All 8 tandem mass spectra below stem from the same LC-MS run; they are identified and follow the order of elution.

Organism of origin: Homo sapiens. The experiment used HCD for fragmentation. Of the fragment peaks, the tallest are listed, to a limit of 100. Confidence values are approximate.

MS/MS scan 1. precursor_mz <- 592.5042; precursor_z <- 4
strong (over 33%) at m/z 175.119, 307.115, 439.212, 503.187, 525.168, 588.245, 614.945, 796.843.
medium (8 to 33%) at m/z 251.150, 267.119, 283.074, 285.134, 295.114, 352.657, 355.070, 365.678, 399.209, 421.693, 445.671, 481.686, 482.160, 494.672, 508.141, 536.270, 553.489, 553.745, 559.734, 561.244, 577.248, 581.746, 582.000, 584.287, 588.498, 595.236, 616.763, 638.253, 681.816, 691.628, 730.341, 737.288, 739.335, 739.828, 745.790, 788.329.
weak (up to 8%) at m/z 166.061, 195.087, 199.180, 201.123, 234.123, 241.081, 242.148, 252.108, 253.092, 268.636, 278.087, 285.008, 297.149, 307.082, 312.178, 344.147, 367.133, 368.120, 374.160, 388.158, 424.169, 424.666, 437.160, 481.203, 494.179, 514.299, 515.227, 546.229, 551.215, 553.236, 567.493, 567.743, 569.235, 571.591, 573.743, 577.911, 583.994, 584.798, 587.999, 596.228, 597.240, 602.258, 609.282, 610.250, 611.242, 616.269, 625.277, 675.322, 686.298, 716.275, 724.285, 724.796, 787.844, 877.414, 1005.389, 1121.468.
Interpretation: (carb)-GGHDDLHDDLQEDFHGHSHR
How sure: 99%
Other possibilities: n/a
Molecular formula: C97H135N35O36
Share of listed intensity explained: 64%
Marked peaks: [(439.21, "y7^2"), (525.17, "b5"), (796.84, "y13^2"), (175.12, "y1"), (503.19, "b9^2"), (588.25, "parent-NH3^4"), (614.95, "y15^3"), (536.27, "y4"), (730.34, "y6"), (365.68, "y6^2"), (399.21, "y3"), (638.25, "b6"), (739.34, "y12^2"), (577.25, "y14^3"), (588.50, "parent-NH3^4 M+1"), (745.79, "b13^2"), (681.82, "y11^2"), (616.76, "y10-NH3^2"), (561.24, "y9^2"), (251.15, "int. LH"), (553.49, "y18^4 M+1"), (788.33, "y13-NH3^2"), (295.11, "b3"), (445.67, "b8^2"), (285.13, "int. FH"), (737.29, "b13-NH3^2"), (267.12, "a3"), (553.75, "y18^4 M+2"), (559.73, "b10^2"), (691.63, "y17^3"), (553.24, "y18^4"), (481.20, "int. HDDL"), (195.09, "int. GH"), (297.15, "y5^2"), (567.49, "y19^4"), (368.12, "int. HDD"), (625.28, "y10^2"), (268.64, "y4^2"), (616.27, "y10-H2O^2"), (253.09, "int. HD"), (344.15, "int. DDL"), (787.84, "y13-H2O^2"), (242.15, "int. LQ"), (877.41, "y7"), (312.18, "y2"), (567.74, "y19^4 M+1"), (1121.47, "y9"), (494.18, "b9-H2O^2"), (388.16, "b7^2"), (588.00, "parent-H2O^4"), (611.24, "b16^3")]

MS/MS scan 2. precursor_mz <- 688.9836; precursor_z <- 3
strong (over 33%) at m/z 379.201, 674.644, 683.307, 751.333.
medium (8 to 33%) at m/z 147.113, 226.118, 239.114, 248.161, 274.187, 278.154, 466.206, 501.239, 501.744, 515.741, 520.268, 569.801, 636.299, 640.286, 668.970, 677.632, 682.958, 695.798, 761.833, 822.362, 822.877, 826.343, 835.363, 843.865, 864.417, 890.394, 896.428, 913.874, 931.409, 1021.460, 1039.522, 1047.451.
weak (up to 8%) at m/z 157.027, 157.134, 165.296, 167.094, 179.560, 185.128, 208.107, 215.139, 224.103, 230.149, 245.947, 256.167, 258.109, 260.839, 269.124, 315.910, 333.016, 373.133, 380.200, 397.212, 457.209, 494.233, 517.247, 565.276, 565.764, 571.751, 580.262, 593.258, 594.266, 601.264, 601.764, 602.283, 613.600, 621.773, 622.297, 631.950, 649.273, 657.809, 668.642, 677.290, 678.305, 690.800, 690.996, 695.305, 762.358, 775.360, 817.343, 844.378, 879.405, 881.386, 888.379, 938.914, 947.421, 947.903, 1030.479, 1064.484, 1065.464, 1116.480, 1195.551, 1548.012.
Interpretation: (carb)-KNKEDQYDHLDAADMTK
How sure: 99%
Other possibilities: n/a
Molecular formula: C85H133N25O33S
Share of listed intensity explained: 45%
Marked peaks: [(683.31, "parent-NH3^3"), (751.33, "y7"), (379.20, "y3"), (864.42, "y8"), (147.11, "y1"), (248.16, "y2"), (931.41, "b7-H2O"), (636.30, "y6"), (501.24, "y9^2"), (640.29, "y11^2"), (890.39, "y15^2"), (826.34, "y14^2"), (695.80, "y12-NH3^2"), (761.83, "y13^2"), (843.87, "b14^2"), (835.36, "b14-NH3^2"), (1047.45, "b8-NH3"), (269.12, "b2-NH3"), (817.34, "y14-H2O^2"), (947.42, "y16^2"), (938.91, "y16-NH3^2"), (601.76, "b9^2 M+1"), (695.31, "y12-H2O^2"), (397.21, "b3-NH3"), (601.26, "b9^2"), (1064.48, "b8"), (631.95, "y16^3"), (1116.48, "y10"), (881.39, "y15-H2O^2"), (373.13, "int. EDQ"), (657.81, "b10^2"), (258.11, "int. DAA"), (494.23, "y4"), (230.15, "y2-H2O")]

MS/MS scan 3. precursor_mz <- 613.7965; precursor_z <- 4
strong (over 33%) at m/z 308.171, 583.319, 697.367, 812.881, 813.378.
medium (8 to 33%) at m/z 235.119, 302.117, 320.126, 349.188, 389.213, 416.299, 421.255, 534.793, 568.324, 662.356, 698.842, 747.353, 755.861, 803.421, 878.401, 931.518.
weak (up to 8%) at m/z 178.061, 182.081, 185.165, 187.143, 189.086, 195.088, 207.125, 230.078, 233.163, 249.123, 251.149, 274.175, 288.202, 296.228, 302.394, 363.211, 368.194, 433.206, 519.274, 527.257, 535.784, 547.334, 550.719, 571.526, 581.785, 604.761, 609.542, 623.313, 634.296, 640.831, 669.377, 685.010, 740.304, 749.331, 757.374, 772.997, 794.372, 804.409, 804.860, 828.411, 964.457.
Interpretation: IGHIFEMNDDDPHKEEEIRK
How sure: 99%
Other possibilities: n/a
Molecular formula: C105H162N30O36S
Share of listed intensity explained: 68%
Marked peaks: [(583.32, "y9^2"), (697.37, "b6"), (308.17, "b3"), (813.38, "y13^2 M+1"), (812.88, "y13^2"), (755.86, "y12^2"), (803.42, "y6"), (534.79, "y8^2"), (931.52, "y7"), (421.26, "b4"), (878.40, "y14^2"), (568.32, "b5"), (747.35, "y12-NH3^2"), (235.12, "int. PH"), (349.19, "b6^2"), (389.21, "y9^3"), (416.30, "y3"), (640.83, "y10^2"), (251.15, "int. HI"), (828.41, "b7"), (195.09, "int. GH"), (527.26, "int. HIFE"), (363.21, "int. PHK"), (609.54, "parent-NH3^4"), (230.08, "int. ND"), (207.13, "int. PH-CO")]

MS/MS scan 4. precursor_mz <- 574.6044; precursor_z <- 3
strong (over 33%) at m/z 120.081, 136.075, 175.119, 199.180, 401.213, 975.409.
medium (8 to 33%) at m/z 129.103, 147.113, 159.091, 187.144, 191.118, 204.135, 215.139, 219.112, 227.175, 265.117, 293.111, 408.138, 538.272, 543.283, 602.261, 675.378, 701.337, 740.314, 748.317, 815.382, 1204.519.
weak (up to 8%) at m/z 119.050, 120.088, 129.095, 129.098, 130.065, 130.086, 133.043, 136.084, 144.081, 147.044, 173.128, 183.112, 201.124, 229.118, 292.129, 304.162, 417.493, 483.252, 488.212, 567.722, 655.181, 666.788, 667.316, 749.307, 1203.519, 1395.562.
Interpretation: IIYEDLC(cam)NYHPER
How sure: 99%
Other possibilities: n/a
Molecular formula: C76H112N20O24S
Share of listed intensity explained: 64%
Marked peaks: [(401.21, "y3"), (136.08, "imm Y"), (199.18, "a2"), (975.41, "y7"), (175.12, "y1"), (602.26, "y9^2"), (748.32, "y11^2"), (408.14, "int. YED"), (538.27, "y4"), (227.18, "b2"), (815.38, "y6"), (265.12, "int. YE-CO"), (293.11, "int. YE"), (701.34, "y5"), (1204.52, "y9 M+1"), (1203.52, "y9"), (666.79, "y10^2"), (488.21, "y7^2"), (201.12, "int. DL-CO"), (304.16, "y2"), (229.12, "int. DL"), (133.04, "imm C(cam)")]

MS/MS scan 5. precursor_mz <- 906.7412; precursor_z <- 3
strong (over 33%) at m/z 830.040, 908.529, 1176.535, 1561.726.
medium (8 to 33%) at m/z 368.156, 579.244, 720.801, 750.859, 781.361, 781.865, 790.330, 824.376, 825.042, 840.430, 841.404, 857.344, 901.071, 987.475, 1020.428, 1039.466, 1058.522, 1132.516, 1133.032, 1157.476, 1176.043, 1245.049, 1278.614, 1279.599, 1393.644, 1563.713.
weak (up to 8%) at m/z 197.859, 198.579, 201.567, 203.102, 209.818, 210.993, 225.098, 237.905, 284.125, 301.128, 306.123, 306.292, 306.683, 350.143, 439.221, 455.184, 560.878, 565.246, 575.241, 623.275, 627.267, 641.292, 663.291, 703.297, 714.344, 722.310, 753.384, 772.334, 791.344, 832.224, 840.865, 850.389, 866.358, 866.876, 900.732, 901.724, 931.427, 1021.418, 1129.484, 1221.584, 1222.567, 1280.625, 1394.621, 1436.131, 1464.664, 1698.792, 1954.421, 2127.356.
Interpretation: TEHSSVSEYHPADGYAFSSNIYTR
How sure: 99%
Other possibilities: n/a
Molecular formula: C119H168N32O42
Share of listed intensity explained: 60%
Marked peaks: [(1561.73, "y14"), (1176.54, "y21^2 M+1"), (830.04, "y22^3"), (368.16, "b3"), (987.48, "y8"), (781.87, "y14^2 M+1"), (781.36, "y14^2"), (1278.61, "y11"), (1058.52, "y9"), (1176.04, "y21^2"), (840.43, "y7"), (1132.52, "y20^2"), (1393.64, "y12"), (1157.48, "b10"), (901.07, "parent-NH3^3"), (1020.43, "b9"), (720.80, "b13^2"), (1039.47, "y18^2"), (579.24, "b10^2"), (857.34, "b16-H2O^2"), (455.18, "b4"), (225.10, "int. HS"), (1698.79, "y15"), (203.10, "a2"), (350.14, "b3-H2O"), (641.29, "b6"), (1129.48, "a10"), (931.43, "y16^2"), (623.28, "b6-H2O"), (753.38, "y6"), (1464.66, "y13"), (1221.58, "y10"), (866.36, "b16^2"), (900.73, "parent-H2O^3"), (663.29, "b12^2"), (301.13, "int. YH"), (575.24, "int. PADGYA"), (284.13, "int. PAD")]

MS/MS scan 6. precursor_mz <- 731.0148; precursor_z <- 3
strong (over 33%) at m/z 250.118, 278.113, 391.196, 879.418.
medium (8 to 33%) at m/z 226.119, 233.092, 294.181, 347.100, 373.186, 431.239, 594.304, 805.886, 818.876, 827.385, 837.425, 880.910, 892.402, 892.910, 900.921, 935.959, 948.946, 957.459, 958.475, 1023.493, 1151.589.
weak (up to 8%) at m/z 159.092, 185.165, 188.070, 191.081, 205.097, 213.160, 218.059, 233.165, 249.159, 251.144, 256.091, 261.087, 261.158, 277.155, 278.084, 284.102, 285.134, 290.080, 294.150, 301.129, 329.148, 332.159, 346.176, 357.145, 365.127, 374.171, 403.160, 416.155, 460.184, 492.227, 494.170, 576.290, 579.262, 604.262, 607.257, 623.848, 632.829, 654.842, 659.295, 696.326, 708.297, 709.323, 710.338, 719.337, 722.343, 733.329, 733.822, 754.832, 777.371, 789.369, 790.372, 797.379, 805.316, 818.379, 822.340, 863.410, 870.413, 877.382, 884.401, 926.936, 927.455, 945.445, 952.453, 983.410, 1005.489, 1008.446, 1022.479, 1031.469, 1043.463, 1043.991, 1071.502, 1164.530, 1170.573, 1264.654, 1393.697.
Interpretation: (carb)-NYLFGC(cam)ELKADKDYHFK
How sure: 85%
Other possibilities: NYLFGC(cam)ELK(carb)ADKDYHFK 10%
The site of the modification is ambiguous.
Molecular formula: C100H143N25O29S
Share of listed intensity explained: 34%
Marked peaks (best match): [(879.42, "y14^2"), (935.96, "y15^2"), (805.89, "y13^2"), (594.30, "y4"), (1023.49, "y8"), (294.18, "y2"), (837.43, "y6"), (431.24, "y3"), (1151.59, "y9"), (880.91, "b14^2"), (347.10, "int. GC(cam)E"), (709.32, "y5"), (952.45, "y7"), (733.33, "b12-NH3^2"), (403.16, "int. C(cam)EL"), (494.17, "int. FGC(cam)E"), (870.41, "y14-H2O^2"), (277.16, "y2-NH3"), (790.37, "b13-H2O^2"), (576.29, "y9^2"), (927.46, "y15-NH3^2"), (1393.70, "y11"), (365.13, "int. FGC(cam)"), (777.37, "y12^2"), (416.16, "int. DYH"), (1264.65, "y10"), (1005.49, "y8-H2O"), (460.18, "int. GC(cam)EL"), (797.38, "y13-NH3^2"), (632.83, "y10^2")]

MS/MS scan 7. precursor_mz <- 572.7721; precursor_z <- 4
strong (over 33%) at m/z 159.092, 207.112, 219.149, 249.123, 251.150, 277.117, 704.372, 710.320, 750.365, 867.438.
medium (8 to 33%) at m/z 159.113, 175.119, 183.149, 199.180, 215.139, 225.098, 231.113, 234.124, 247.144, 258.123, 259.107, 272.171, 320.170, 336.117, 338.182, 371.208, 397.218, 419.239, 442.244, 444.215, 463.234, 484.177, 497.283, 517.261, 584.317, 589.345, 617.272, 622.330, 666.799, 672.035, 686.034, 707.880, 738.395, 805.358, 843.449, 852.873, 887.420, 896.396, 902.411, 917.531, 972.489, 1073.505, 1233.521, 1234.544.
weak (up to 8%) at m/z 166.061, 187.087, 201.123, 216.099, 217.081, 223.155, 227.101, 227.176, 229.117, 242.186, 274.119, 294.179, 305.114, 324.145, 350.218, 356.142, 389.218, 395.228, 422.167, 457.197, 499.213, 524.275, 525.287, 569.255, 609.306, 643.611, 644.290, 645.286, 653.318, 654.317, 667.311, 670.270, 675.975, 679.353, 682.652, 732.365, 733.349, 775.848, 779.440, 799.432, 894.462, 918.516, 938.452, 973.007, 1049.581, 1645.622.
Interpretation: FVLHSPGMSVC(cam)WHPEETFK
How sure: 99%
Other possibilities: n/a
Molecular formula: C105H150N26O28S2
Share of listed intensity explained: 39%
Marked peaks: [(750.37, "y6"), (219.15, "a2"), (159.09, "imm W"), (710.32, "y11^2"), (338.18, "int. LHS"), (852.87, "y14^2"), (738.40, "b7"), (887.42, "y7"), (584.32, "b5"), (896.40, "y15^2"), (617.27, "y9^2"), (1073.51, "y8"), (320.17, "int. LHS-H2O"), (484.18, "int. C(cam)WH"), (247.14, "b2"), (497.28, "b4"), (666.80, "y10^2"), (444.22, "y7^2"), (1233.52, "y9"), (395.23, "y3"), (653.32, "y5"), (775.85, "y12^2"), (356.14, "int. PEE"), (733.35, "y6-NH3"), (350.22, "int. VLH"), (294.18, "y2"), (643.61, "y16^3"), (732.37, "y6-H2O"), (938.45, "b9-H2O"), (524.28, "y4")]

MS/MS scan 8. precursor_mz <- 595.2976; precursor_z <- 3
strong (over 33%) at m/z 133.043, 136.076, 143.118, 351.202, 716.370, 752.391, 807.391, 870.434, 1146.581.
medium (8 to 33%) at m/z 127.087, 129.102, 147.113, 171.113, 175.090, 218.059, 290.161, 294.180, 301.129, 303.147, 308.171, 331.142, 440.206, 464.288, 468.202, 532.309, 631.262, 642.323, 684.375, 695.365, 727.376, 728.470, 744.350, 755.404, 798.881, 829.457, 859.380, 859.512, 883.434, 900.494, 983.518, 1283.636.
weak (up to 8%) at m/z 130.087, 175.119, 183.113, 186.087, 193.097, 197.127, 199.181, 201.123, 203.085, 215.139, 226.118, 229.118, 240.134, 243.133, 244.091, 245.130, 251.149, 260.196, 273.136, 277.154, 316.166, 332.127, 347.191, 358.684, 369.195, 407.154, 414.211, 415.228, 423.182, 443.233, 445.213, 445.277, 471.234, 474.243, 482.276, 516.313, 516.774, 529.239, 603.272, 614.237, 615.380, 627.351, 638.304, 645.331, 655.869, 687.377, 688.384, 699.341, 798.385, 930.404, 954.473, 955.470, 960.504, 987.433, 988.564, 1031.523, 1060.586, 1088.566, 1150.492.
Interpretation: GLC(cam)GIHYIDAGYLGFK
How sure: 99%
Other possibilities: n/a
Molecular formula: C83H122N20O22S
Share of listed intensity explained: 62%
Marked peaks: [(143.12, "a2"), (136.08, "imm Y"), (807.39, "y14^2"), (870.43, "y8"), (351.20, "y3"), (1146.58, "y10"), (133.04, "imm C(cam)"), (129.10, "y1-H2O"), (642.32, "y11^2"), (983.52, "y9"), (755.40, "y7"), (468.20, "int. C(cam)GIH"), (171.11, "b2"), (684.38, "y6"), (464.29, "y4"), (147.11, "y1"), (308.17, "int. GIH"), (798.88, "y14-NH3^2"), (294.18, "y2"), (331.14, "b3"), (727.38, "y13^2"), (301.13, "int. HY"), (218.06, "int. C(cam)G"), (1283.64, "y11"), (303.15, "a3"), (201.12, "int. ID-CO"), (627.35, "y5"), (638.30, "b6"), (529.24, "int. HYID"), (130.09, "y1-NH3"), (229.12, "int. ID"), (244.09, "int. DAG"), (798.39, "y14-H2O^2"), (471.23, "int. GIHY"), (407.15, "int. DAGY"), (277.15, "y2-NH3"), (273.14, "int. HY-CO"), (414.21, "int. IHY"), (251.15, "int. IH")]